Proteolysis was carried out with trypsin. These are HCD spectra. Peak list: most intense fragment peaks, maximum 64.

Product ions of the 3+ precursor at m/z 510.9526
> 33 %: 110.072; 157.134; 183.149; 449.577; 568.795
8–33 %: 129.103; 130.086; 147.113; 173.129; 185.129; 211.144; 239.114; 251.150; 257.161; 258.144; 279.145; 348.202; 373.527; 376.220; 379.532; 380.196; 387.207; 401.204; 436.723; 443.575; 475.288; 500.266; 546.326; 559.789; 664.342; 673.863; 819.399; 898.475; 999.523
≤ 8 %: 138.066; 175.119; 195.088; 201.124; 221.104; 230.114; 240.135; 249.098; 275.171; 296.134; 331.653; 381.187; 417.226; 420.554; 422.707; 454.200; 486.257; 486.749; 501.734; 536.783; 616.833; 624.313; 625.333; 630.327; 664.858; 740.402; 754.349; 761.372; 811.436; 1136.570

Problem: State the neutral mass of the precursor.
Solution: That works out to 1529.836 Da: (m/z − 1.00728) × 3.

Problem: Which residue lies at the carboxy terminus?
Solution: K, that is, lysine.

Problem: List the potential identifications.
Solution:
- ALPIHTSAGHAVTQK (almost certain)

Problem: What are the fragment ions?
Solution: imm(H) = 110.072 | y1-H2O = 129.103 | y1-NH3 = 130.086 | y1 = 147.113 | a2 = 157.134 | VT-CO internal = 173.129 | LP-CO internal = 183.149 | b2 = 185.129 | GH internal = 195.088 | VT internal = 201.124 | LP internal = 211.144 | HT-H2O internal = 221.104 | TQ internal = 230.114 | HT internal = 239.114 | IH internal = 251.150 | y2-H2O = 257.161 | y2-NH3 = 258.144 | y2 = 275.171 | PIH internal = 348.202 | y3 = 376.220 | y12+++ = 417.226 | y13+++ = 449.577 | y4 = 475.288 | y10++ = 500.266 | y5 = 546.326 | y11-H2O++ = 559.789 | y11++ = 568.795 | y12++ = 625.333 | y13-H2O++ = 664.858 | y13++ = 673.863 | y7 = 740.402 | y8 = 811.436 | y9 = 898.475 | y10 = 999.523